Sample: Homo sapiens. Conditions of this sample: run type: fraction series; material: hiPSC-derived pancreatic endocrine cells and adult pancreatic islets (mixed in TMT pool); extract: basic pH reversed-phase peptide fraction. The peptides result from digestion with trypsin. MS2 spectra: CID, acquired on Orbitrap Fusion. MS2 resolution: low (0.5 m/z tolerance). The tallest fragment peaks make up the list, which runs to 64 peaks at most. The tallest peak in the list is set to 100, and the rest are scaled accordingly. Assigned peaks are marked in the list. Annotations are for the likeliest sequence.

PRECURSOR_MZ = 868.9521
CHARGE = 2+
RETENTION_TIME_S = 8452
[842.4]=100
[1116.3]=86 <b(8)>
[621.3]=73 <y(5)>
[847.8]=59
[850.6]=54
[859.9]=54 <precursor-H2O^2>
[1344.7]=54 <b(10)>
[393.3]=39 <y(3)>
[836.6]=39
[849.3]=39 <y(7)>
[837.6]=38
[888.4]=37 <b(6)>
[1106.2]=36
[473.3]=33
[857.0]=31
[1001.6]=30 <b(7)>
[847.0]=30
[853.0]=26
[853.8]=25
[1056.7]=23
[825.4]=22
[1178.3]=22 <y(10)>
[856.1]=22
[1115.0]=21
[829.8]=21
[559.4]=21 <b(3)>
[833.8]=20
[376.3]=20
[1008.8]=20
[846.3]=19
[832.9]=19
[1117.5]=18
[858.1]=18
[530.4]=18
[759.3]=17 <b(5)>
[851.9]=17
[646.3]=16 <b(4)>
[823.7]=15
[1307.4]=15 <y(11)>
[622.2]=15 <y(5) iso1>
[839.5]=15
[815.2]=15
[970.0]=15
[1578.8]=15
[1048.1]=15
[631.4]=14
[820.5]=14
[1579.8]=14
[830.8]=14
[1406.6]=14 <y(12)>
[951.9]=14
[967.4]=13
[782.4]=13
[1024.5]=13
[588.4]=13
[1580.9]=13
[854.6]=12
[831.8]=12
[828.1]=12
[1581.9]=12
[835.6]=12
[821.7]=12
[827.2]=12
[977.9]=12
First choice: [+229.1629]-TVQ[+0.9840]SLEIDLDSMR, near certain
Modifications: a TMT 6/10/11-plex tag on the N-terminus and deamidation on Q3
Molecular formula: C70[13C]4H126N17[15N]O27S
Calculated mass: 1735.8865 Da
Backbone bonds with an ion: 9 of 12
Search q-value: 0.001
Measured neutral mass: 1735.890 Da